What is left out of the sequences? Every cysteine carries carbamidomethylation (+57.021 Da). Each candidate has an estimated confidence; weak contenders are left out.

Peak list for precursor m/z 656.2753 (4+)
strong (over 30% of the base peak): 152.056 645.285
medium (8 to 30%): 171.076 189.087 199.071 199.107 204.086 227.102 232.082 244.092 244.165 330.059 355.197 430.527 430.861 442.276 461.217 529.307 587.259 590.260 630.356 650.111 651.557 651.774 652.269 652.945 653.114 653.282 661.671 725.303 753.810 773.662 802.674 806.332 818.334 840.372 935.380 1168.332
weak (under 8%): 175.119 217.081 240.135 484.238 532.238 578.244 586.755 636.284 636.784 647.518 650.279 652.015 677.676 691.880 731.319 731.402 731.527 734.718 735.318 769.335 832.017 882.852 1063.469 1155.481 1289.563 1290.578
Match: ESSPEKEAEEGCPEKESEEGCPK
Reliability: near certain
Modifications: only the fixed ones
Molecular formula: C104H164N28O47S2
Monoisotopic mass: 2621.0745 Da
Precursor mass error: -0.9 ppm
Explained intensity: 52%
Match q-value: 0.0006
Measured neutral mass: 2621.072 Da
Stretches of unproven order: E1-S2, P4-A8, P13-E14, S17-E18, G20-C21, P22-K23
Peak identities: y2 244.165, y4 461.217, y5 590.260, y7 806.332, y8 935.380, y9 1063.469, y9^2+ 532.238, y11 1289.563, y11^2+ 645.285, y11^3+ 430.527, y12^2+ 725.303, y13^2+ 753.810, y14^2+ 818.334, y15^2+ 882.852, y20^3+ 773.662, y21^3+ 802.674, b2 217.081, y11-H2O^2+ 636.284, b2-H2O 199.071, b7-H2O 769.335, b8-H2O 840.372, b11-H2O 1155.481, b11-H2O^2+ 578.244, a2 189.087, precursor-H2O^4+ 651.774, precursor-NH3^4+ 652.015, PE-CO internal 199.107, PE internal 227.102, PEK internal 355.197, PEKE internal 484.238, y11^3+ isotope 430.861, y11-H2O^2+ isotope 636.784, precursor-NH3^4+ isotope 652.269

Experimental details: The proteins were cleaved with trypsin. The spectra were recorded with HCD fragmentation.